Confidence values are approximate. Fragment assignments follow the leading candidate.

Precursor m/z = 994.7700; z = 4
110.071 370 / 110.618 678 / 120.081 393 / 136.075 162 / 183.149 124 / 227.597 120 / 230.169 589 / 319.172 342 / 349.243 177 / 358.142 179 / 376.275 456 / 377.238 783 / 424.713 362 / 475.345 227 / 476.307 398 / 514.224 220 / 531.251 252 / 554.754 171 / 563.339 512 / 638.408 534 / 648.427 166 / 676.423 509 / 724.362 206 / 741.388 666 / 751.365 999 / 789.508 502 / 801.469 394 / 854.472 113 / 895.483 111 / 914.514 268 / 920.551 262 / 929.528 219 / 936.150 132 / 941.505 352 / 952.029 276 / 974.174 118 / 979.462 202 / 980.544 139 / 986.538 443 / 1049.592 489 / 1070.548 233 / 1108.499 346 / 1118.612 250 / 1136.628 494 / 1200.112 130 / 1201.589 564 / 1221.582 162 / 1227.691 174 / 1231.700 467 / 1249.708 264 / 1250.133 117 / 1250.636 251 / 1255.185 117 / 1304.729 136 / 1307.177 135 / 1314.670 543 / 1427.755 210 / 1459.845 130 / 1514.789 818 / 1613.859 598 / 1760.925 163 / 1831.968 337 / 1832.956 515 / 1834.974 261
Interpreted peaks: 376.275 y1 | 475.345 y2 | 638.408 y3 | 801.469 y4 | 929.528 y5 | 1227.691 y8 | 1255.185 y17++ | 1304.729 y18++ | 377.238 b1 | 751.365 b4 | 979.462 b6 | 1108.499 b7 | 1221.582 b8 | 1250.133 b17++ | 936.150 b20+++ | 349.243 a1 | 358.142 PME internal | 110.071 Imm-H | 120.081 Imm-F | 136.075 Imm-Y | 230.169 cleaved tag | 1250.636 b17++ 13C
Best candidate: [TMT6plex]-FMQDPMEIFVDDETK[TMT6plex]LTLHGLQQYYVK[TMT6plex], probability 90%
PTMs: a TMT 6/10/11-plex tag on the N-terminus, a TMT 6/10/11-plex tag on K15 and a TMT 6/10/11-plex tag on K27
Explained intensity: 34%
Organism: Mus musculus
Order not fixed by the main ion series: M2-D4, P5-M6, D11-T17, L18-H19, L21-Q22
Looks chimeric with: [TMT6plex]-FVSILMESIPLPDRGS, 2+, precursor 995.55. Ions: 319.172 y3 | 476.307 b2 | 531.251 y5 | 563.339 b3 | 676.423 b4 | 741.388 y7 | 789.508 b5 | 854.472 y8 | 920.551 b6 | 941.505 y9 | 1049.592 b7 | 1070.548 y10 | 1136.628 b8 | 1201.589 y11 | 1249.708 b9 | 1314.670 y12 | 1427.755 y13 | 1459.845 b11 | 1514.789 y14 | 1613.859 y15

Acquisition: This sample is of Mus musculus origin. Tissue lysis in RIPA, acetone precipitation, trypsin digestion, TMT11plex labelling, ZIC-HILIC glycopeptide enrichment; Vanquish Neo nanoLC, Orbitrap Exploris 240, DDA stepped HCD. Sample details: strain: C57BL/6N; sex: male and female mixed in TMT set. Digestion was done with trypsin. The peptide ions were fragmented by HCD; the mass spectrometer was Orbitrap Exploris 240.